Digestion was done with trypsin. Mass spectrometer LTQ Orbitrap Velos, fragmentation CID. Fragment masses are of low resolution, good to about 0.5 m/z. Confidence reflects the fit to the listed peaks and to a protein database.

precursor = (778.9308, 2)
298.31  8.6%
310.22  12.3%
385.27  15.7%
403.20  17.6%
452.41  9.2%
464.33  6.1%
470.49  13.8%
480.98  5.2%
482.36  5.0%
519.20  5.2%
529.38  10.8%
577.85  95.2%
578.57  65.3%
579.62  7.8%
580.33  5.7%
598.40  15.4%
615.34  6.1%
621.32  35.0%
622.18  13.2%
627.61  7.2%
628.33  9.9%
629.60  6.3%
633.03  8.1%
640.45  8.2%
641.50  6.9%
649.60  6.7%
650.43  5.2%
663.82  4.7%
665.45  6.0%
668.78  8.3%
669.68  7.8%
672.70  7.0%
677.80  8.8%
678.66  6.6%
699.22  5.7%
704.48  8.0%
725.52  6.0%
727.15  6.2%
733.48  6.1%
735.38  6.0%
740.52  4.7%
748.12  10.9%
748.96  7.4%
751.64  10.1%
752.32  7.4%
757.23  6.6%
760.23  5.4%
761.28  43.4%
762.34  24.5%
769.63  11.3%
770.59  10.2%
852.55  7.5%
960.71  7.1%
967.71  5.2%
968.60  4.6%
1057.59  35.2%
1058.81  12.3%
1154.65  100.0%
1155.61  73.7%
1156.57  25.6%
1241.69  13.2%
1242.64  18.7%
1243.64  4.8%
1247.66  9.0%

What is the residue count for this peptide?
It contains 14 residues.

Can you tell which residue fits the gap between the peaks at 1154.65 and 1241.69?
For a gap of 87.04, the match is serine (S), with residue mass 87.03.

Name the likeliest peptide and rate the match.
TTLSPPPHVFAVYK (firm)

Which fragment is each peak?
ion	m/z
y10	1154.65
y10(2+)	577.85
y10+i	1155.61
y9	1057.59
y11(2+)	621.32
b4	403.20
b4-H2O	385.27
y11	1241.69
y2	310.22
y9(2+)	529.38
b12	1247.66
y12(2+)	677.80
b3-H2O	298.31
b6-NH3	580.33
y8(2+)	480.98
b5-H2O	482.36

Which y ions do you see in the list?
y2, y8, y9, y10, y11 and y12.

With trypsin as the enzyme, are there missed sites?
No missed sites.

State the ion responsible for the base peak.
The ion observed at m/z 1154.65 is y10. It represents the last 10 residues (PPPHVFAVYK), charge 1+.